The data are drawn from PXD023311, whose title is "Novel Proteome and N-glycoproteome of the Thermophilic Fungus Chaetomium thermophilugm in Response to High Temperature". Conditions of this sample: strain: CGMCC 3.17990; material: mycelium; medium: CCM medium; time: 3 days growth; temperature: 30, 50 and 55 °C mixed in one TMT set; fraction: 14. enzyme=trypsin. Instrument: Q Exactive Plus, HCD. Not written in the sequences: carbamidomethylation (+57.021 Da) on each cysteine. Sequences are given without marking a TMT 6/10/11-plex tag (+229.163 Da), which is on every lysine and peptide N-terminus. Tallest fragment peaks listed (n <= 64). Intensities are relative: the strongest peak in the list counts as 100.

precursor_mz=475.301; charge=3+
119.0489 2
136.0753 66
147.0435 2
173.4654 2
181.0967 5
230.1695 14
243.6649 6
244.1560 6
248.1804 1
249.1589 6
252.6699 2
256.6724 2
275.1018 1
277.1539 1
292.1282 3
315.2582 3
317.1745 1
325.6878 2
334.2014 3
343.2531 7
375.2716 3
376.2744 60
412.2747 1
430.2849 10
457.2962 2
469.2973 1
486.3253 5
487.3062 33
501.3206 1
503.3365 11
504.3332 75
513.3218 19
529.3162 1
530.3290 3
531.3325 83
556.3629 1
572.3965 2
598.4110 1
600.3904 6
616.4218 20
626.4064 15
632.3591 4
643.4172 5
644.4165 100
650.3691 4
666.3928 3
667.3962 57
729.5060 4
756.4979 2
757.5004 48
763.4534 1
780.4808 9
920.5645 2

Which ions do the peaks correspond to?
376.27 -> y1+ +K, 504.33 -> y2+ +Q, 252.67 -> y2++, 667.40 -> y3+ +Y, 334.20 -> y3++, 780.48 -> y4+ +L, 343.25 -> b1+ +L, 430.28 -> b2+ +S, 531.33 -> b3+ +T, 644.42 -> b4+ +I, 757.50 -> b5+ +L, 920.56 -> b6+ +Y, 486.33 -> y2-H2O+, 487.31 -> y2-NH3+, 244.16 -> y2-NH3++, 650.37 -> y3-NH3+, 325.69 -> y3-NH3++, 763.45 -> y4-NH3+, 412.27 -> b2-H2O+, 513.32 -> b3-H2O+, 626.41 -> b4-H2O+, 315.26 -> a1+, 503.34 -> a3+, 616.42 -> a4+, 729.51 -> a5+, 469.30 -> precursor-H2O+++, 249.16 -> int. LY-CO, 277.15 -> int. LY, 292.13 -> int. YQ, 136.08 -> imm(Y), 230.17 -> whole tag

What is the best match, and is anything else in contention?
LSTILYQK [0.99]

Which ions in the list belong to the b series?
b1, b2, b3, b4, b5 and b6.

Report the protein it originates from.
Putative proteasome protein (CTHT_0010260, G0S0J7, Chaetomium thermophilum), residues 133 to 140.

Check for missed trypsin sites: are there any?
No missed cleavages.

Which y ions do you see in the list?
y1, y2, y3 and y4.